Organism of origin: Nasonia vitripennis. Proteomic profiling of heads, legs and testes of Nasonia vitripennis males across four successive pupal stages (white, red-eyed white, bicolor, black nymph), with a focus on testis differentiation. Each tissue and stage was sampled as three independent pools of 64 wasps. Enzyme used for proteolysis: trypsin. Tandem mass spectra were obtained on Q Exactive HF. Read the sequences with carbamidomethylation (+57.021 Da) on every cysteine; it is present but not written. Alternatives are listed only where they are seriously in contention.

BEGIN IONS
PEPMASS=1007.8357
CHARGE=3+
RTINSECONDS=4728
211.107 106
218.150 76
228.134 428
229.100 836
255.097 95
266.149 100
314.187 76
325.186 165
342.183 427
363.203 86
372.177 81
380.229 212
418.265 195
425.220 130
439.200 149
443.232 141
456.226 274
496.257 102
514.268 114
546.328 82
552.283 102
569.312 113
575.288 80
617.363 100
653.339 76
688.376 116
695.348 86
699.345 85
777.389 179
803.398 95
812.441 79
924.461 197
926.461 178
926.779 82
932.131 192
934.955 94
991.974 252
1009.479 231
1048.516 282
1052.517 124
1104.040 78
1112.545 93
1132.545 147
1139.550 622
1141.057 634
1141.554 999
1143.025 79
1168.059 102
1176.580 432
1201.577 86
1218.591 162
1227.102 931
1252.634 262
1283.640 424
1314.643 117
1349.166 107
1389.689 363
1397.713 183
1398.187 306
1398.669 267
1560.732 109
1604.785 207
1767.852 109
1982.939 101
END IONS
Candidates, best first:
#1 LNPMITAGQINTYSQHISQFCAQSLAK: 99%
Molecular formula: C131H209N37O41S2
Monoisotopic mass: 3020.4848 Da
Error: +0.2 ppm
Bond coverage: 22 of 26
Organism: Nasonia vitripennis
Neutral mass: 3020.485 Da
Order not shown by the fragments: L1-N2, S14-Q15, S24-L25, A26-K27
Ion assignments: y2 +AK = 218.15, y4 +SL = 418.27, y5 +Q = 546.33, y6 +A = 617.36, y7 +C = 777.39, y8 +F = 924.46, y9 +Q = 1052.52, y10 +S = 1139.55, y11 +I = 1252.63, y12 +H = 1389.69, y12^2 = 695.35, y14 +SQ = 1604.79, y15 +Y = 1767.85, y16^2 +T = 934.96, y17 +N = 1982.94, y17^2 = 991.97, y18^2 +I = 1048.52, y19^2 +Q = 1112.55, y20^2 +G = 1141.06, y21^2 +A = 1176.58, y22^2 +T = 1227.10, y23^2 +I = 1283.64, y24^2 +M = 1349.17, y25^3 +P = 932.13, b2 +LN = 228.13, b3 +P = 325.19, b4 +M = 456.23, b5 +I = 569.31, y19-NH3^2 = 1104.04, y20-NH3^2 = 1132.55, y21-NH3^2 = 1168.06, y22-NH3^2 = 1218.59, b2-NH3 = 211.11, b4-NH3 = 439.20, b5-NH3 = 552.28, b6-NH3 = 653.34, PM internal = 229.10, PMI internal = 342.18, PMIT internal = 443.23, PMITA internal = 514.27, y20^2+i = 1141.55